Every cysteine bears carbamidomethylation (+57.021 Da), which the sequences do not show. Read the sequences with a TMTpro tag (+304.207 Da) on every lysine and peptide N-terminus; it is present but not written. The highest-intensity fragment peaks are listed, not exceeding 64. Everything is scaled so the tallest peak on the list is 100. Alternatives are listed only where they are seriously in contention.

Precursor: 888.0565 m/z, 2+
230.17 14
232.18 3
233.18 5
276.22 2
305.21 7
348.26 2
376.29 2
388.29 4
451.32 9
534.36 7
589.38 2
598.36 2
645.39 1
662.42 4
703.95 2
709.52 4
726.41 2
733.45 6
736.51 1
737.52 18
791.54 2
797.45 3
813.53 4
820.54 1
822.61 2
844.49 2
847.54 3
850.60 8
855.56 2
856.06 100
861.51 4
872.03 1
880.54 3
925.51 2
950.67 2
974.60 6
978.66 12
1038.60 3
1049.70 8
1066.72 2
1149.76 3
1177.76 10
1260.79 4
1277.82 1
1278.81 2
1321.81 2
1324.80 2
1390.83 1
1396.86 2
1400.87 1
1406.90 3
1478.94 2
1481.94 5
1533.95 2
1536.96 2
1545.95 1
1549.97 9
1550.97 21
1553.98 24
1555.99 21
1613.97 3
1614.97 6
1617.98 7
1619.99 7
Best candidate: KLQAQM[+15.9949]K
Reliability: 99%
Not ruled out: none
Formula: C60[13C]21H142N14[15N]6O20S
Theoretical neutral mass: 1774.0957 Da
Share of listed intensity explained: 55%
Backbone bonds with an ion: 6 of 6
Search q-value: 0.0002
Stretches of unproven order: none
Interpreted peaks: 856.06 parent-CH4SO^2 | 737.52 b1 | 978.66 b3 | 1177.76 b5 | 451.32 y1 | 1049.70 b4 | 850.60 b2 | 305.21 tag ion | 534.36 y2-CH4SO | 974.60 y6-CH4SO | 733.45 y4-CH4SO | 662.42 y3-CH4SO | 709.52 a1 | 861.51 y5-CH4SO | 1260.79 b6-CH4SO | 1149.76 a5 | 1038.60 y6 | 797.45 y4 | 598.36 y2 | 950.67 a3 | 726.41 y3 | 822.61 a2 | 589.38 b5^2 | 925.51 y5

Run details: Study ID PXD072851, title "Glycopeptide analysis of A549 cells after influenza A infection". Sample details: organism: Homo sapiens; influenza A virus; strain: A549; material: cells; fraction: F14. The peptides result from digestion with trypsin. The peptide ions were fragmented by HCD.